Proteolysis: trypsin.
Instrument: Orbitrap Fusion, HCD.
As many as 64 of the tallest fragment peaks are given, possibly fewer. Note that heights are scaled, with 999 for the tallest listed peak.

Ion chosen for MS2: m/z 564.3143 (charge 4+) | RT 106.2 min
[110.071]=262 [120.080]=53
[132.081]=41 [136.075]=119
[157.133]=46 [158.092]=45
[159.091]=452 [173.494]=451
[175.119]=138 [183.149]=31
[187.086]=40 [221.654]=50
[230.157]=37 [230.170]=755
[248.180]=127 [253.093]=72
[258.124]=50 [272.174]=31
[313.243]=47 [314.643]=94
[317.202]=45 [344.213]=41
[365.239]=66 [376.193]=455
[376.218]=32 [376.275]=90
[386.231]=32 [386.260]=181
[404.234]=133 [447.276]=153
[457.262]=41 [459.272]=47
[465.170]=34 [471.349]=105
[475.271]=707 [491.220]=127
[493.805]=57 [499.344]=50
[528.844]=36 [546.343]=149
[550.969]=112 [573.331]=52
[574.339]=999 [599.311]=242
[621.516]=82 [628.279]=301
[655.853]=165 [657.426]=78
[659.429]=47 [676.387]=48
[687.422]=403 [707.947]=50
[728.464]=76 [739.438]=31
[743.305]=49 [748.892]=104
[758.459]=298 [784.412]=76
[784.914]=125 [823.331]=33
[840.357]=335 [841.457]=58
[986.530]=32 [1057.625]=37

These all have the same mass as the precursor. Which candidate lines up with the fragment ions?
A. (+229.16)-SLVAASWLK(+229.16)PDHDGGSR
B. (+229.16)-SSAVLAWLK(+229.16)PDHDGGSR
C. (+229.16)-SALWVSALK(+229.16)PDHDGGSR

Answer B: (+229.16)-SSAVLAWLK(+229.16)PDHDGGSR. b and y ion matches: 14 for A, 19 for B and 13 for C.

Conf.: very strong, 99%
Identified fragments: 110.071 H immonium, 158.092 y1-NH3, 159.091 W immonium, 175.119 y1, 230.170 tag ion, 253.093 internal DH, 258.124 internal AW, 314.643 y6(2+), 317.202 b1, 376.193 y4, 404.234 b2, 447.276 a3, 457.262 b3-H2O, 465.170 internal PDHD, 471.349 internal LK(+229.16), 475.271 b3, 491.220 y5, 546.343 a4, 574.339 b4, 599.311 y9(2+), 628.279 y6, 655.853 y10(2+), 657.426 internal WLK(+229.16), 659.429 a5, 687.422 b5, 707.947 b9(2+), 728.464 internal AWLK(+229.16), 743.305 y7, 748.892 y11(2+), 758.459 b6, 784.412 y12(2+), 784.914 y12(2+) M+1, 823.331 y8-NH3, 840.357 y8, 1057.625 b8